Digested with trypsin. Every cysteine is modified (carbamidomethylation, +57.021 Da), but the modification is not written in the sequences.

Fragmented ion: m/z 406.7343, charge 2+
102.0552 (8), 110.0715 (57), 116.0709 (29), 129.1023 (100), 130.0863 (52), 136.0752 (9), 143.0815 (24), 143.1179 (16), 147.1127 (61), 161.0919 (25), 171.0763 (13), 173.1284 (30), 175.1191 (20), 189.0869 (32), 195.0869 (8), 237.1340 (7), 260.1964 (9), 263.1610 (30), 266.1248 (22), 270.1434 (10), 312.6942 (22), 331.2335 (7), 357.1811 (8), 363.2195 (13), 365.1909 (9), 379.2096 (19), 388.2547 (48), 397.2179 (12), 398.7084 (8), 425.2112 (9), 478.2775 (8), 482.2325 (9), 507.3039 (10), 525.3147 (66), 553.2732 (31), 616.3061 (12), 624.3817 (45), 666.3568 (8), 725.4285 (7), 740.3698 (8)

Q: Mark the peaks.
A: 129.10 = y1-H2O+; 525.31 = y5+; 147.11 = y1+; 110.07 = H immonium; 130.09 = y1-NH3+; 388.25 = y4+; 624.38 = y6+; 189.09 = b2+; 553.27 = b6+; 263.16 = y5++; 161.09 = a2+; 266.12 = int(HGA); 312.69 = y6++; 379.21 = int(HGAL); 171.08 = b2-H2O+; 363.22 = y7++; 397.22 = a4+; 270.14 = b3-H2O+; 260.20 = y2+; 482.23 = b5+; 365.19 = int(VHGA); 425.21 = b4+; 195.09 = int(HG); 666.36 = b7+; 237.13 = int(VH); 331.23 = y3+; 725.43 = y7+

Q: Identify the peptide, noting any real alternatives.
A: {"STVHGALK": "99%"}

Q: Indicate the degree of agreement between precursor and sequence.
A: Compared with the calculated m/z (406.7349), the error amounts to -1.4 ppm.

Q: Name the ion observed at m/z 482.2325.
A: Ion: b5+. m/z: 482.2325. Corresponds to the first 5 residues (STVHG), charge 1+.

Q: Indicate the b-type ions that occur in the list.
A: b2, b4, b5, b6 and b7.